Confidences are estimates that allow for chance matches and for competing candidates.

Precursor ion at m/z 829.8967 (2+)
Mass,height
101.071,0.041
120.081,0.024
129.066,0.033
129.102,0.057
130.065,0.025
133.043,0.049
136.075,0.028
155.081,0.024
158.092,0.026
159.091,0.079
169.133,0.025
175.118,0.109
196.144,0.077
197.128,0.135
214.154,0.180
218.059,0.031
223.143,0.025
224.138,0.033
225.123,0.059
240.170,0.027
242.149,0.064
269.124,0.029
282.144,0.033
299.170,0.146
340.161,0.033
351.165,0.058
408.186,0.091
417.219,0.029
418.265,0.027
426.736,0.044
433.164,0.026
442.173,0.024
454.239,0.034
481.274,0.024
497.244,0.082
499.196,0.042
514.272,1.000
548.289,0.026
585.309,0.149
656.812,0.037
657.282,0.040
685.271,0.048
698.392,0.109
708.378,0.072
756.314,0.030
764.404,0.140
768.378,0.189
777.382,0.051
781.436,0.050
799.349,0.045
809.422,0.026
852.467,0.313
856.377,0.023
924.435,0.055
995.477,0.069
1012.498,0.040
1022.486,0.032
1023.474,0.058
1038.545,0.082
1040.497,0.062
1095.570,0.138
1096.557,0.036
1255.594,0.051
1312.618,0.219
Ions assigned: 175.118 is y1 | 417.219 is y4 | 514.272 is y5 | 585.309 is y6 | 698.392 is y7 | 242.149 is b2 | 299.170 is b3 | 158.092 is y1-NH3 | 497.244 is y5-NH3 | 224.138 is b2-H2O | 225.123 is b2-NH3 | 282.144 is b3-NH3 | 442.173 is b4-NH3 | 499.196 is b5-NH3 | 685.271 is b6-NH3 | 756.314 is b7-NH3 | 101.071 is a1 | 214.154 is a2 | 155.081 is int. PG | 218.059 is int. GC(cam) | 269.124 is int. PGN | 340.161 is int. APGN | 133.043 is imm. C(cam) | 159.091 is imm. W
Interpretation: QLGC(cam)GWAM(cam)LAPGNAR
Reliability: 40%
Precursor neutral mass: 1657.779 Da

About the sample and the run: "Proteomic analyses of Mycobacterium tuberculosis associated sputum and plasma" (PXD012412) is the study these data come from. Species listed for the study: Mycobacterium tuberculosis and Homo sapiens. Experimental condition: extract: FASP tryptic digest. Digestion was done with trypsin. The spectra come from Q Exactive, and fragmentation was by HCD.